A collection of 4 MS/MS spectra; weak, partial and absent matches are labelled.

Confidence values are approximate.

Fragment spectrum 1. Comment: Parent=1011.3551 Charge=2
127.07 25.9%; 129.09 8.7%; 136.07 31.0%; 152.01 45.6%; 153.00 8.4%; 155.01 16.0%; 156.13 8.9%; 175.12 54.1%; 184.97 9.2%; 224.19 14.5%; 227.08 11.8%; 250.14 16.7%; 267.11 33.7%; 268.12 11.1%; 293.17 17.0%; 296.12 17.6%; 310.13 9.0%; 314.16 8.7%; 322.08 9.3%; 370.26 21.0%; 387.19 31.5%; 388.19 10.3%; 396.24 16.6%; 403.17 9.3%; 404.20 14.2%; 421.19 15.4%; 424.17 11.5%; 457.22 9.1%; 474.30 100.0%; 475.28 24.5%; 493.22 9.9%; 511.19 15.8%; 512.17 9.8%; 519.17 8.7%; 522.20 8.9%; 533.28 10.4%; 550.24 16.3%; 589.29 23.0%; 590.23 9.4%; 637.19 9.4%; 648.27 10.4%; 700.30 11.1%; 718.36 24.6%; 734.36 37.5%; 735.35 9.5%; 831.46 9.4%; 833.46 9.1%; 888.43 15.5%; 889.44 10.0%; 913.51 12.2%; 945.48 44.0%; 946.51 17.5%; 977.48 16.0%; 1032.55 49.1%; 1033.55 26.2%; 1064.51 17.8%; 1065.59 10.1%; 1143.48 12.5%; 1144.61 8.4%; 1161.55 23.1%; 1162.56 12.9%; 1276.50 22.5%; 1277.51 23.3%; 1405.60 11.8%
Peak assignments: 127.07 a2, 155.01 b2, 175.12 y1, 224.19 b3-H3PO4, 322.08 b3, 370.26 y3-NH3, 387.19 y3, 388.19 y3 M+1, 457.22 y4-NH3, 474.30 y4, 475.28 y4 M+1, 519.17 b5-H3PO4, 589.29 y5, 590.23 y5 M+1, 648.27 b6-H3PO4, 700.30 y6-H2O, 718.36 y6, 831.46 y7, 888.43 y8, 889.44 y8 M+1, 945.48 y9, 946.51 y9 M+1, 1032.55 y10, 1033.55 y10 M+1, 1161.55 y11, 1162.56 y11 M+1, 1276.50 y12, 1405.60 y13
Ranked matches:
#1 GPS(ph)S(ph)QEDESGGLEDSPDR (confident)
Protein's organism: Mus musculus

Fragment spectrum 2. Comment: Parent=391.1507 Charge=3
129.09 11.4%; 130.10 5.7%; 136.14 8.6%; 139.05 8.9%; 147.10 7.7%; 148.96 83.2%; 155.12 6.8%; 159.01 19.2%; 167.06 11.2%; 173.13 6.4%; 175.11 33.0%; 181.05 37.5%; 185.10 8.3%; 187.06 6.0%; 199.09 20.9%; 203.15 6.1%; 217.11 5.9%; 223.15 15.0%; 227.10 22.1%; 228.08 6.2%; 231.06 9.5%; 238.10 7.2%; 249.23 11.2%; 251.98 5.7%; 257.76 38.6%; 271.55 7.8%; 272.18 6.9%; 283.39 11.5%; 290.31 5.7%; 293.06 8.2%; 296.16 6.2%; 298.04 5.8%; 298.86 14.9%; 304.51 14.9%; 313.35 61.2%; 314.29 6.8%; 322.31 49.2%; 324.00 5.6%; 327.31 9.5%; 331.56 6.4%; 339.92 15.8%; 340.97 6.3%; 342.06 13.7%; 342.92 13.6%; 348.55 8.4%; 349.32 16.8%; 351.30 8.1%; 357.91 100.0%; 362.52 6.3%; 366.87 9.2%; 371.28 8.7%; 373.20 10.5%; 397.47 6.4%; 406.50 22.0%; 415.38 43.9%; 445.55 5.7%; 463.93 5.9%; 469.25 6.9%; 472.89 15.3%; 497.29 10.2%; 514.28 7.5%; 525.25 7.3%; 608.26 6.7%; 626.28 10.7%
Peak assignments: 175.11 y1, 217.11 a2, 223.15 y4^2, 227.10 b2-H2O, 257.76 y5-H3PO4^2, 313.35 y2-H2O, 322.31 y6-H3PO4^2, 342.06 b3-H2O, 371.28 y6^2 or y3-NH3, 415.38 y8-H3PO4^2, 472.89 y9-H3PO4^2, 514.28 y5-H3PO4
Ranked matches:
#1 EDDAES(ph)GGRR (confident)
Protein's organism: Mus musculus

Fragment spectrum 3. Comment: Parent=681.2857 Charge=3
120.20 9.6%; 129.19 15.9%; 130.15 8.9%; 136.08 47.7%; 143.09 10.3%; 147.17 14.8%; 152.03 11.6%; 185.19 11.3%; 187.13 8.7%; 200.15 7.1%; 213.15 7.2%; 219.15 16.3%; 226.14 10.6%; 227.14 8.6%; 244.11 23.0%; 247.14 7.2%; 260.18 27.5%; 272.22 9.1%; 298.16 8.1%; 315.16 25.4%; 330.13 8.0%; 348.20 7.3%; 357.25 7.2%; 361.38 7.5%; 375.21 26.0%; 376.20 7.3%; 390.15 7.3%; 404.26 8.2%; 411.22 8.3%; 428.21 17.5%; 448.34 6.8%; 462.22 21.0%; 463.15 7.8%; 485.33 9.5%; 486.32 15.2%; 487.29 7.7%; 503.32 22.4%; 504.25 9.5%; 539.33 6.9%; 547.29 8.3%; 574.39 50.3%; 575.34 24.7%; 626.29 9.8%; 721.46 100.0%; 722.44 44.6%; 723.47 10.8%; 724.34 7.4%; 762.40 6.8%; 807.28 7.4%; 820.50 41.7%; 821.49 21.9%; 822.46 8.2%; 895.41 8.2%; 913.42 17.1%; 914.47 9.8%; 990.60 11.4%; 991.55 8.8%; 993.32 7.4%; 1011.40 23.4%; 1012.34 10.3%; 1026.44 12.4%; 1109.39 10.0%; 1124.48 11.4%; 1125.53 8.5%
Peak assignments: 120.20 immonium F, 129.19 y1-H2O, 147.17 y1, 226.14 b2-H2O, 244.11 b2, 260.18 y2, 298.16 b5-H3PO4^2, 357.25 y3-H2O, 361.38 y6^2, 375.21 y3, 376.20 y3 M+1, 411.22 b3, 428.21 b4-H3PO4, 462.22 b7^2, 485.33 y4-H2O, 486.32 y4-NH3, 503.32 y4, 504.25 y4 M+1, 574.39 y5, 575.34 y5 M+1, 721.46 y6, 722.44 y6 M+1, 820.50 y7, 821.49 y7 M+1, 990.60 y9, 991.55 y9 M+1, 1011.40 b9-H3PO4, 1012.34 b9-H3PO4 M+1, 1109.39 b9, 1124.48 b10-H3PO4, 1125.53 b10-H3PO4 M+1
Ranked matches:
#1 DKS(ph)DS(ph)ETEGLVFAQDLK (leaning)
#2 DKS(ph)DSET(ph)EGLVFAQDLK (doubtful)
#3 DKSDS(ph)ET(ph)EGLVFAQDLK (doubtful)
The site of the modification is ambiguous.
Protein's organism: Mus musculus

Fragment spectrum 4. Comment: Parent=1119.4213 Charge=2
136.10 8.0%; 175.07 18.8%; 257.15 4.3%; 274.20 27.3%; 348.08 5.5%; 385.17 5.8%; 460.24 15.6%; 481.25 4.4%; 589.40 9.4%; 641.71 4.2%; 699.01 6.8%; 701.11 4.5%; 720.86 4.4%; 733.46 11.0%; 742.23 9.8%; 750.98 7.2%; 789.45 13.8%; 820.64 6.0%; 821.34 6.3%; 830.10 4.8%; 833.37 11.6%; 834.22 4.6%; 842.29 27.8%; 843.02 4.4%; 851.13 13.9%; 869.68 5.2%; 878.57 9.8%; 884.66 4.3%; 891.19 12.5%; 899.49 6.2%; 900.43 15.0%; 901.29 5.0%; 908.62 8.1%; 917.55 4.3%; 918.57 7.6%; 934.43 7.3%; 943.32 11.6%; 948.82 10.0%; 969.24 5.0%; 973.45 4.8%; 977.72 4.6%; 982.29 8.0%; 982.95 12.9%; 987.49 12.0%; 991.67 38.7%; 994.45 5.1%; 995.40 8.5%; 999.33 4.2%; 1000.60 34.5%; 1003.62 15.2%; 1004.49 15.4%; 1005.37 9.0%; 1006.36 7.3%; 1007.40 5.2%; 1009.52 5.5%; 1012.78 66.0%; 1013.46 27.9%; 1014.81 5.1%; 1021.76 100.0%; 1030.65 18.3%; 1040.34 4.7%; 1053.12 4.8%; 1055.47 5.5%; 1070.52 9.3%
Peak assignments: 175.07 y1, 257.15 y2-NH3, 274.20 y2, 385.17 y3-H2O, 460.24 y4, 589.40 y5, 789.45 y7, 891.19 y16-H3PO4^2, 899.49 b9-H3PO4, 900.43 y8-H2O, 901.29 y8-H2O M+1, 918.57 y8, 982.95 b17^2, 987.49 y9-H3PO4, 1055.47 b10-H3PO4, 1070.52 p-H3PO4^2
Ranked matches:
#1 EDDAES(ph)GGRRS(ph)EAEEGEVR (confident)
Protein's organism: Mus musculus

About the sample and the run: The sample analysed here came from Mus musculus. The mass spectrometer used for acquisition was Orbitrap Fusion Lumos. MS2 resolution: low (0.5 m/z tolerance).